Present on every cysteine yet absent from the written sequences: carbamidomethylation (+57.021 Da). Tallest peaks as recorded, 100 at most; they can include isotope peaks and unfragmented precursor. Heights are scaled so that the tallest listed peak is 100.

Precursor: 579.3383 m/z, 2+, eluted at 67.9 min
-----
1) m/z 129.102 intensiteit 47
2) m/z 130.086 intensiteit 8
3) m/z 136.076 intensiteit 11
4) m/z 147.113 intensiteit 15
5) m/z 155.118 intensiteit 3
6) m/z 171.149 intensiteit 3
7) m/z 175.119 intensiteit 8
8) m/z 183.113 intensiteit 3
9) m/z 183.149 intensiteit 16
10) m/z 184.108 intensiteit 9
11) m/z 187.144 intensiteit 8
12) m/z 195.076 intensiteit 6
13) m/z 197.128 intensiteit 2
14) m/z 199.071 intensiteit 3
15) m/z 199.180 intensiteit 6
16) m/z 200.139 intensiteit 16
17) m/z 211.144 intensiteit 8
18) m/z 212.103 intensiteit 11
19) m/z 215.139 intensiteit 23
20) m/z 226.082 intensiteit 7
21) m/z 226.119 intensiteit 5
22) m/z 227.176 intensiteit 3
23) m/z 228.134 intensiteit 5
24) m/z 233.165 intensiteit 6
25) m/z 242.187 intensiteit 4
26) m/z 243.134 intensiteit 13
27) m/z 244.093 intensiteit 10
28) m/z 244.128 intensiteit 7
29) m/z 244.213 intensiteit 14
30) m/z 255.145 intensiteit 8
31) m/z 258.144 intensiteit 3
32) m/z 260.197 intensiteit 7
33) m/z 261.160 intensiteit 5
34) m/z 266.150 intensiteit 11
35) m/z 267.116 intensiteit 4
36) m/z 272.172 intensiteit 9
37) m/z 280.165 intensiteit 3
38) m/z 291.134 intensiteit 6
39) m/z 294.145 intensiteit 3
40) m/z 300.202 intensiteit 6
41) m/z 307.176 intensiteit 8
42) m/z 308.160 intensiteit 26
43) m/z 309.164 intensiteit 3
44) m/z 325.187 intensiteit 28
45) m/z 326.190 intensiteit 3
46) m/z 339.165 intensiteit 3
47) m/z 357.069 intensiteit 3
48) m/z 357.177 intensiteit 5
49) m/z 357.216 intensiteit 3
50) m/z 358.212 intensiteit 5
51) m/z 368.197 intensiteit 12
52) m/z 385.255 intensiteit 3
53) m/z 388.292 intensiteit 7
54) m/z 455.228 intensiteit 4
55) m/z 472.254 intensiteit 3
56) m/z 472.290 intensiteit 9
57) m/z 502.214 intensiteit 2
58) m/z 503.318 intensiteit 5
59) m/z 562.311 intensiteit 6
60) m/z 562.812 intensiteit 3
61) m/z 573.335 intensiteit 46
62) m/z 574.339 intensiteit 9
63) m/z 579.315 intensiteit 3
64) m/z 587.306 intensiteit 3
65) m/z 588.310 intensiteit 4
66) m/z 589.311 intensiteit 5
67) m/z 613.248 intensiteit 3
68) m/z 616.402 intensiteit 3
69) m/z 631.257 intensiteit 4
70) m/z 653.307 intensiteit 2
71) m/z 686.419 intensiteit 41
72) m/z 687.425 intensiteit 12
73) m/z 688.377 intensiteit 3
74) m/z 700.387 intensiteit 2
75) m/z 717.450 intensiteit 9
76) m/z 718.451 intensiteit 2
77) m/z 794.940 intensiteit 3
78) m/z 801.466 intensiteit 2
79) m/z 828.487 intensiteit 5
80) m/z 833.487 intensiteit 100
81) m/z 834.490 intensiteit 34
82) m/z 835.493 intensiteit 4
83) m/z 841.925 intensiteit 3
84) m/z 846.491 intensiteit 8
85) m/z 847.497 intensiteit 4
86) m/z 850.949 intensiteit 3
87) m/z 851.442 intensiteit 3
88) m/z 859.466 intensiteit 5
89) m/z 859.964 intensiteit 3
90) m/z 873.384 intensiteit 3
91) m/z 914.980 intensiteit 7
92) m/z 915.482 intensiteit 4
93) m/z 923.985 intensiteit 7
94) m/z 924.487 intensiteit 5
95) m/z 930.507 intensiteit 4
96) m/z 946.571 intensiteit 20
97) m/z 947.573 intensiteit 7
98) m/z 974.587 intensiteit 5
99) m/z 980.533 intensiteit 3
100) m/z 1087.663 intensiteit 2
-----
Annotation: [(175.12, "y(1) +R"), (272.17, "y(2) +P"), (385.26, "y(3) +L"), (472.29, "y(4) +S"), (573.34, "y(5) +T"), (686.42, "y(6) +I"), (833.49, "y(7) +F"), (946.57, "y(8) +I"), (212.10, "b(2) +NP"), (325.19, "b(3) +I"), (472.25, "b(4) +F"), (255.15, "y(2)-NH3"), (195.08, "b(2)-NH3"), (307.18, "b(3)-H2O"), (308.16, "b(3)-NH3"), (455.23, "b(4)-NH3"), (184.11, "a(2)"), (183.15, "int PI-CO"), (187.14, "int IT-CO"), (197.13, "int IT-H2O"), (211.14, "int PI"), (215.14, "int IT"), (233.17, "int IF-CO"), (261.16, "int IF"), (358.21, "int PIF"), (309.16, "b(3)-NH3 M+1"), (326.19, "b(3) M+1"), (574.34, "y(5) M+1"), (687.43, "y(6) M+1"), (834.49, "y(7) M+1"), (835.49, "y(7) M+2"), (947.57, "y(8) M+1")]
Best hit: NPIFITSLPR (confidence 0.99)
Modifications: none | Elemental formula: C54H88N14O14 | Mass error: +1.4 ppm | Explained intensity: 55% | Backbone bonds with an ion: 8 of 9 | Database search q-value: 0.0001 | Residues whose order the peaks leave open: N1-P2

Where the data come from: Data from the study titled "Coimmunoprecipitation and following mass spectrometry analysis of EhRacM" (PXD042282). Sample origin: Entamoeba histolytica HM-1:IMSS. Sample conditions: strain: HM-1:IMSS; material: trophozoites; genotype: empty vector (pEhEx-HA mock); treatment: DSP crosslinking; medium: BIS medium; extract: anti-HA co-immunoprecipitation eluate. Digestion protease: trypsin. Measurements were performed with Orbitrap Fusion Lumos as the instrument.